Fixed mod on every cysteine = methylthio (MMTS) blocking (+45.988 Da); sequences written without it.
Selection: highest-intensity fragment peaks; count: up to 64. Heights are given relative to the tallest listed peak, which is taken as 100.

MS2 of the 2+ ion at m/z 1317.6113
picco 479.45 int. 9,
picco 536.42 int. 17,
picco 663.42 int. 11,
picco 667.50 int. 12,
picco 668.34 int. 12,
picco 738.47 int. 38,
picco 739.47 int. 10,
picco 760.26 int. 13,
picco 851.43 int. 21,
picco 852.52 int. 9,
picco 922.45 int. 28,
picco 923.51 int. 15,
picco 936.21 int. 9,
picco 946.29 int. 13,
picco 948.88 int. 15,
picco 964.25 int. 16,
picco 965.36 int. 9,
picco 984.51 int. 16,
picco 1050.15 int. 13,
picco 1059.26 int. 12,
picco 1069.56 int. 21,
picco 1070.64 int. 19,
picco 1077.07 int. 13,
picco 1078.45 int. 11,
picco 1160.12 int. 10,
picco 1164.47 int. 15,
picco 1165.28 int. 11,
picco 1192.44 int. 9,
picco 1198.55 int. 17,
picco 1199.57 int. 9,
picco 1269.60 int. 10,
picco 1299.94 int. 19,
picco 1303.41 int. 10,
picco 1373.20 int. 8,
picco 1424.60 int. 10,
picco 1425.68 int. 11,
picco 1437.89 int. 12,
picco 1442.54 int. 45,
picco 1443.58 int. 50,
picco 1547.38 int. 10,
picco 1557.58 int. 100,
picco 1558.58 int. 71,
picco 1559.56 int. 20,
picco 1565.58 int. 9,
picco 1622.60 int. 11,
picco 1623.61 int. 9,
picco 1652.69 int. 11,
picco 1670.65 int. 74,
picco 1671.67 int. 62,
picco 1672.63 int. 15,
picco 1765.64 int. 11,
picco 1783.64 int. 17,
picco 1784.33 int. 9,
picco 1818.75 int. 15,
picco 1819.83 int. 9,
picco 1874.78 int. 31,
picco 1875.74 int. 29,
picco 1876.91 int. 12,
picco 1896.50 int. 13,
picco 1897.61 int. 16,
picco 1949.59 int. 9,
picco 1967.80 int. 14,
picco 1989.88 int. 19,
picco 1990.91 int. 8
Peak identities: 536.42 [y4] | 667.50 [y5 +M] | 738.47 [y6 +A] | 851.43 [y7 +L] | 922.45 [y8 +A] | 1069.56 [y9 +F] | 1198.55 [y10 +E] | 1442.54 [y12 +ED] | 1557.58 [y13 +D] | 1670.65 [y14 +L] | 1874.78 [y16 +GF] | 1989.88 [y17 +D] | 1160.12 [y20++ +VDD] | 760.26 [b7] | 964.25 [b9 +GF] | 1192.44 [b11 +LD] | 1565.58 [b14 +EDE] | 1783.64 [b16 +FA] | 1967.80 [b18 +LA] | 1424.60 [y12-H2O] | 1425.68 [y12-NH3] | 1652.69 [y14-H2O] | 946.29 [b9-H2O] | 1059.26 [b10-H2O] | 1303.41 [b12-H2O] | 1547.38 [b14-H2O] | 1765.64 [b16-H2O] | 936.21 [a9] | 1164.47 [a11] | 739.47 [y6 isotope] | 852.52 [y7 isotope] | 923.51 [y8 isotope] | 965.36 [b9 isotope] | 1199.57 [y10 isotope] | 1443.58 [y12 isotope] | 1558.58 [y13 isotope] | 1671.67 [y14 isotope] | 1875.74 [y16 isotope] | 1990.91 [y17 isotope]
Leading candidate: LSDVDDDGFLDEDEFALAMYLIK
Probability correct: 99%
PTMs: none
Molecular formula: C118H176N24O42S
Theoretical neutral mass: 2633.2095 Da
Error: -0.5 ppm
Intensity explained: 74%
From protein: Achaete scute target 1 (BEMITA_LOCUS9083, A0A9P0F3G1)
Species: Bemisia tabaci
Precursor neutral mass: 2633.208 Da
Residues the ladder does not order: L1-D3, V4-D6, G8-F9, E12-D13, Y20-K23

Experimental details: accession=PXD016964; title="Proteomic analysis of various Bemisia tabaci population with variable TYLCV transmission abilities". Sample origin: Bemisia tabaci. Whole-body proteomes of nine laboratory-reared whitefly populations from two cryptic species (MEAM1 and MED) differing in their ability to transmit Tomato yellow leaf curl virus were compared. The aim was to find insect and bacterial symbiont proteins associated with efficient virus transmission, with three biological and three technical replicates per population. Sample conditions: material: whole adult insects; medium: cotton seedlings. The sample was digested using trypsin. Instrument: LTQ Orbitrap Velos. The fragment scans are low resolution (about ±0.5 m/z).